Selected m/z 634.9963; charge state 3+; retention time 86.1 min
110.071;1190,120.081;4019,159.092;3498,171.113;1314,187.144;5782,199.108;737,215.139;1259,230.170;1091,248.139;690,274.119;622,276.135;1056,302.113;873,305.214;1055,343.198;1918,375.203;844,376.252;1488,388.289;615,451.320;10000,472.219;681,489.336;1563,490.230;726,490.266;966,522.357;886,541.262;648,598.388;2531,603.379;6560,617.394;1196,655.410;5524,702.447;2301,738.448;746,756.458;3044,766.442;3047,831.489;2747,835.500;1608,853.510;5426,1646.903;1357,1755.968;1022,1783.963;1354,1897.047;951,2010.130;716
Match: TIQFVDWC(+57.02)PTGFK(+304.21)
Confidence: near certain
PTMs: carbamidomethylation on C8 and a TMTpro tag on K13; Chemical formula: C83[13C]7H132N18[15N]2O23S; Calculated mass: 1901.9670 Da; Bond coverage: 8 of 12; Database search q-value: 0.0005; Observed mass: 1901.967 Da
Fragment assignments:
110.071;1190 n/a,120.081;4019 immonium F,159.092;3498 immonium W,171.113;1314 internal PT-CO,187.144;5782 a2+,199.108;737 internal PT,215.139;1259 b2+,230.170;1091 n/a,248.139;690 internal QF-CO,274.119;622 internal DW-CO,276.135;1056 internal QF,302.113;873 internal DW,305.214;1055 intact tag,343.198;1918 b3+,375.203;844 internal QFV,376.252;1488 n/a,388.289;615 n/a,451.320;10000 y1+,472.219;681 n/a,489.336;1563 n/a,490.230;726 internal QFVD,490.266;966 b4+,522.357;886 n/a,541.262;648 n/a,598.388;2531 y2+,603.379;6560 n/a,617.394;1196 n/a,655.410;5524 y3+,702.447;2301 n/a,738.448;746 y4-H2O+,756.458;3044 y4+,766.442;3047 n/a,831.489;2747 n/a,835.500;1608 y5-H2O+,853.510;5426 y5+,1646.903;1357 n/a,1755.968;1022 n/a,1783.963;1354 n/a,1897.047;951 n/a,2010.130;716 n/a

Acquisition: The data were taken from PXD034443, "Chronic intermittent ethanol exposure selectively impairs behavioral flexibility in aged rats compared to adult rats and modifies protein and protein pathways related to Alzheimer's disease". The analysed material came from Rattus norvegicus. Sample conditions: material: hippocampus; time: young adult (8 weeks old at start); tmt mix: ethanol gavage and water gavage rats; fraction: 20. The proteins were cleaved with trypsin. Data were collected on Q Exactive HF.